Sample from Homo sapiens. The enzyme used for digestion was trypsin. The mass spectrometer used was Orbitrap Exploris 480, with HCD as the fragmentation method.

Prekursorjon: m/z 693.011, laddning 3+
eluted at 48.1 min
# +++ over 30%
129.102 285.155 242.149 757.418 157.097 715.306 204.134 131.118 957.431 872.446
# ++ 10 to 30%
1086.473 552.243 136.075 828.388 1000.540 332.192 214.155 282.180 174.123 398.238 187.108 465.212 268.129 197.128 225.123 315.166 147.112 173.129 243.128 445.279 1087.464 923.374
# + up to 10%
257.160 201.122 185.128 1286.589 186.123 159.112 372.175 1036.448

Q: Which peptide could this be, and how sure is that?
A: (carb)-LQIASDENYKDPTNLQGK
Conf.: high

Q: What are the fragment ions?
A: y1 = 147.11, y2 = 204.13, y3 = 332.19, y4 = 445.28, y7 = 757.42, y8 = 872.45, y9 = 1000.54, b1 = 157.10, b2 = 285.16, b3 = 398.24, y2-H2O = 186.12, y2-NH3 = 187.11, y3-NH3 = 315.17, b2-NH3 = 268.13, a1 = 129.10, a2 = 257.16, internal IA = 185.13, internal QI-CO = 214.16, internal QI = 242.15, imm. Y = 136.08

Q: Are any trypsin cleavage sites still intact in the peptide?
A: Uncut after K10; total 1.